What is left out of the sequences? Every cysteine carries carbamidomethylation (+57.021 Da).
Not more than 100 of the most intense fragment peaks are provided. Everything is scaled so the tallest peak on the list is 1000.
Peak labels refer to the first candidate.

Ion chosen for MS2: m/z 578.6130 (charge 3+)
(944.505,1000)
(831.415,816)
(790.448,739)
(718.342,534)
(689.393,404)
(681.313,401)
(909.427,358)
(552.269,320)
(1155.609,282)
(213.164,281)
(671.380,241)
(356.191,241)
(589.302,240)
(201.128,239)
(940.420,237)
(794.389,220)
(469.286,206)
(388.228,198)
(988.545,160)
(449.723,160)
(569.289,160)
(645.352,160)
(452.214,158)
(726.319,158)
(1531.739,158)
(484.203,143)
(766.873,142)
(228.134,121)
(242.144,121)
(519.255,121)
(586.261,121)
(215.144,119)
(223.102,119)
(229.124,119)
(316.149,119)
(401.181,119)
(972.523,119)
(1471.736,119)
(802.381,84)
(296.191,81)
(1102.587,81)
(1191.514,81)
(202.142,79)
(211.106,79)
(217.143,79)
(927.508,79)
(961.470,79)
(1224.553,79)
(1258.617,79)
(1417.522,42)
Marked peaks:
552.269  y6
681.313  y7 +E
794.389  y8 +I
909.427  y9 +D
726.319  b7
940.420  b9 +VD
Assignment: VDIEGPDVDIEGSGGFK
Confidence: fairly high
Alternatives: none
PTMs: none
Theoretical neutral mass: 1732.8156 Da
Explained intensity: 16%
Bond coverage: 5 of 16
Measured neutral mass: 1732.817 Da
Residues whose order the peaks leave open: V1-D7, G12-K17

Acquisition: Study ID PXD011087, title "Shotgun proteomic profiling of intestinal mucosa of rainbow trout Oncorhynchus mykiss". Species of origin: Oncorhynchus mykiss. Protein digestion was performed with trypsin. Source instrument: TripleTOF 5600.